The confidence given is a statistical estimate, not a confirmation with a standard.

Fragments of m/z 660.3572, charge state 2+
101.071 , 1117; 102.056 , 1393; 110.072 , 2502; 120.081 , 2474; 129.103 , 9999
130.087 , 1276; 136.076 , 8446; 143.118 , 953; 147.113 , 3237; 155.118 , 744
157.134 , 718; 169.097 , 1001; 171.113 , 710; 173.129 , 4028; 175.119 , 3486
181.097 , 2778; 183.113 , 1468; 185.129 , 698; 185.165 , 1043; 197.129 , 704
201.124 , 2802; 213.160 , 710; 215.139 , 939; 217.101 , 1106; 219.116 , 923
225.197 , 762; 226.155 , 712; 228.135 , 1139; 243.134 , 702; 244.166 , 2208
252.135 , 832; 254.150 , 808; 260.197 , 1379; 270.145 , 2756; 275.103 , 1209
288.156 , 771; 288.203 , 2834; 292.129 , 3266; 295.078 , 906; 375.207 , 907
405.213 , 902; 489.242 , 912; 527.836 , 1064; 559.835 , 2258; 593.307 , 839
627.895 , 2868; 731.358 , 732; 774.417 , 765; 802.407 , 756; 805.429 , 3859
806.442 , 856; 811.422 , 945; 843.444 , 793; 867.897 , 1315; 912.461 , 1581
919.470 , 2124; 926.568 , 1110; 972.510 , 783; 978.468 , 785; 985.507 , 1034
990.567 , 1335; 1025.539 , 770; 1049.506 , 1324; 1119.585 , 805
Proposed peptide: LSSINPAYVMPK
Chance of being right: 0.99
Theoretical neutral mass: 1318.6955 Da
Explained intensity: 42%
Cleavages seen: 7 of 11
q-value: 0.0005
Neutral mass: 1318.700 Da
Peak identities: 147.113 -> y1, 244.166 -> y2, 375.207 -> y3, 805.429 -> y7, 919.470 -> y8, 1119.585 -> y10, 201.124 -> b2, 288.156 -> b3, 129.103 -> y1-H2O, 130.087 -> y1-NH3, 226.155 -> y2-H2O, 183.113 -> b2-H2O, 270.145 -> b3-H2O, 173.129 -> a2, 136.076 -> Y immonium

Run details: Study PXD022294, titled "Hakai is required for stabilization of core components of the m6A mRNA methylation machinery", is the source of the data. This sample is of Drosophila melanogaster origin. Conditions of this sample: strain: S2R+; material: cells; genotype: control knockdown (lacZ dsRNA). Proteins were subjected to digestion with trypsin. Data were collected with HCD fragmentation on Q Exactive Plus.